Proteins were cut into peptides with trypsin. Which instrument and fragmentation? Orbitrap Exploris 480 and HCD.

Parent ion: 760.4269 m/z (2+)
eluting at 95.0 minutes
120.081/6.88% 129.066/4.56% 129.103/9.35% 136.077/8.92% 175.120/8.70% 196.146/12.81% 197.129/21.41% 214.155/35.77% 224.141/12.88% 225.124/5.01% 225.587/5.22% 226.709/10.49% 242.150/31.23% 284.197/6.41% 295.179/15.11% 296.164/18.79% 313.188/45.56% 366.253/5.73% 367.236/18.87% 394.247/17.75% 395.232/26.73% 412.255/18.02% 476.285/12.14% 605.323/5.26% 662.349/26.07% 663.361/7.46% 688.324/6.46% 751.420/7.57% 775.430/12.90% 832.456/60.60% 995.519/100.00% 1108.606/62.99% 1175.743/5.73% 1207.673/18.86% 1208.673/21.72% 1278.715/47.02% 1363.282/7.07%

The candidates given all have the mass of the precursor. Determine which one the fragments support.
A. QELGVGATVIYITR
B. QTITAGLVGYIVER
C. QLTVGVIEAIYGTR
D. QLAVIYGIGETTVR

QLAVIYGIGETTVR, candidate D.

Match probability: 99%
Ion assignments:
- 175.12: y1
- 476.29: y4
- 605.32: y5
- 662.35: y6
- 775.43: y7
- 832.46: y8
- 995.52: y9
- 1108.61: y10
- 1207.67: y11
- 1278.72: y12
- 242.15: b2
- 313.19: b3
- 412.26: b4
- 224.14: b2-18
- 225.12: b2-17
- 295.18: b3-18
- 296.16: b3-17
- 394.25: b4-18
- 395.23: b4-17
- 214.16: a2
- 751.42: parent-18^2
- 284.20: internal LAV
- 136.08: Y immonium
- 1208.67: y11+i